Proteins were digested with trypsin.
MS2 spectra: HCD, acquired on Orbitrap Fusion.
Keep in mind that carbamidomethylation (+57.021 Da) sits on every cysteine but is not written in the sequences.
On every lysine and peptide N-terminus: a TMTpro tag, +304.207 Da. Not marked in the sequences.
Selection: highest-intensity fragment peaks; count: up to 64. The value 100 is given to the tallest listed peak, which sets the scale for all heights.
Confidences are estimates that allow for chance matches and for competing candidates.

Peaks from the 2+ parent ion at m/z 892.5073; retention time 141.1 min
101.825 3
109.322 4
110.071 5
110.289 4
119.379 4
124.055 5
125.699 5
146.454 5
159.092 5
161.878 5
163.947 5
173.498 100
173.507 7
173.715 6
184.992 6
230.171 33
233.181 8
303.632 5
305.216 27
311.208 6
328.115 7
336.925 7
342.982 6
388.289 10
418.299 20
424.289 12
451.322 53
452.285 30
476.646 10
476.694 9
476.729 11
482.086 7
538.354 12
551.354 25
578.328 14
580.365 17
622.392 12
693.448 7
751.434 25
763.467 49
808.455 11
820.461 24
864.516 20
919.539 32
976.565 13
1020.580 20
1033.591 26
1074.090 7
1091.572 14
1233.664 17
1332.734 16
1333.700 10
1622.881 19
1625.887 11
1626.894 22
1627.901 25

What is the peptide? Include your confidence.
FVAEGGPELEK, probability 0.99

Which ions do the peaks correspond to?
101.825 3 unassigned
109.322 4 unassigned
110.071 5 unassigned
110.289 4 unassigned
119.379 4 unassigned
124.055 5 unassigned
125.699 5 unassigned
146.454 5 unassigned
159.092 5 unassigned
161.878 5 unassigned
163.947 5 unassigned
173.498 100 unassigned
173.507 7 unassigned
173.715 6 unassigned
184.992 6 unassigned
230.171 33 unassigned
233.181 8 unassigned
303.632 5 unassigned
305.216 27 whole tag
311.208 6 unassigned
328.115 7 unassigned
336.925 7 unassigned
342.982 6 unassigned
388.289 10 unassigned
418.299 20 unassigned
424.289 12 a1
451.322 53 y1
452.285 30 b1
476.646 10 unassigned
476.694 9 unassigned
476.729 11 unassigned
482.086 7 unassigned
538.354 12 unassigned
551.354 25 b2
578.328 14 unassigned
580.365 17 y2
622.392 12 b3
693.448 7 y3
751.434 25 b4
763.467 49 unassigned
808.455 11 b5
820.461 24 unassigned
864.516 20 unassigned
919.539 32 y5
976.565 13 y6
1020.580 20 unassigned
1033.591 26 y7
1074.090 7 unassigned
1091.572 14 b8
1233.664 17 y9
1332.734 16 y10
1333.700 10 b10
1622.881 19 unassigned
1625.887 11 unassigned
1626.894 22 unassigned
1627.901 25 unassigned

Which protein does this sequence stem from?
SURP and G-patch domain-containing protein 1 (Sugp1, Q8CH02), residues 194 to 204.

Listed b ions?
b1, b2, b3, b4, b5, b8 and b10.

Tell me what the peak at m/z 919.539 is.
At m/z 919.539 the ion is y5, which denotes the last 5 residues (PELEK), charge 1+.

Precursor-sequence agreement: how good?
m/z (calc) = 892.5079; error = -0.7 ppm.